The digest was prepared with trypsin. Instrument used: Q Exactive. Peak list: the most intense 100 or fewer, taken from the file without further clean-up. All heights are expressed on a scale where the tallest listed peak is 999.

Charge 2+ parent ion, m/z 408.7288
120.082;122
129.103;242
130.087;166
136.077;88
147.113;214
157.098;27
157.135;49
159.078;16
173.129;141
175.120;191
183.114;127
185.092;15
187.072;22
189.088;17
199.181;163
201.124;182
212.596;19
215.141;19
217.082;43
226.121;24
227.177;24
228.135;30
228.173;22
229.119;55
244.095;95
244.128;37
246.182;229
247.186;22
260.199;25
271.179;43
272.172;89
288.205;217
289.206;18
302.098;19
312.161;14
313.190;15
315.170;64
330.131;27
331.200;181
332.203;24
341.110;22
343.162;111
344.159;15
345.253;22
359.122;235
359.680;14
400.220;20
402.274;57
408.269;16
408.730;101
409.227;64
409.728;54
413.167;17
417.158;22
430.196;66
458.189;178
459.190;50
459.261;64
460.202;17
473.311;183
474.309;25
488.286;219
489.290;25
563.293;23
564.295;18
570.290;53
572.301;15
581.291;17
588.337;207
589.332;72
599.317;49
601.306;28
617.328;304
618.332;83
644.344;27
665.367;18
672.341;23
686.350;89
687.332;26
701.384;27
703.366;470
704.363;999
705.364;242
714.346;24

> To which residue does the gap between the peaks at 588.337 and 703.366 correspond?
Observed difference: 115.029. Matching residue: aspartate (D). Residue mass: 115.027.

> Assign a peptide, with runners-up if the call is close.
IDDAGVVK [99%]

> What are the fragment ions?
147.113: y1; 246.182: y2; 345.253: y3; 402.274: y4; 473.311: y5; 588.337: y6; 703.366: y7; 229.119: b2; 129.103: y1-H2O; 130.087: y1-NH3; 228.173: y2-H2O; 201.124: a2; 400.220: p-NH3++; 408.730: p++; 228.135: internal AGV; 244.095: internal DAG; 302.098: internal DDA; 343.162: internal DAGV; 359.122: internal DDAG; 247.186: y2 iso1

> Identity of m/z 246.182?
For m/z 246.182, the assignment is y2: the last 2 residues (VK), charge 1+.

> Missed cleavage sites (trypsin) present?
Zero missed sites.

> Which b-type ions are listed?
b2.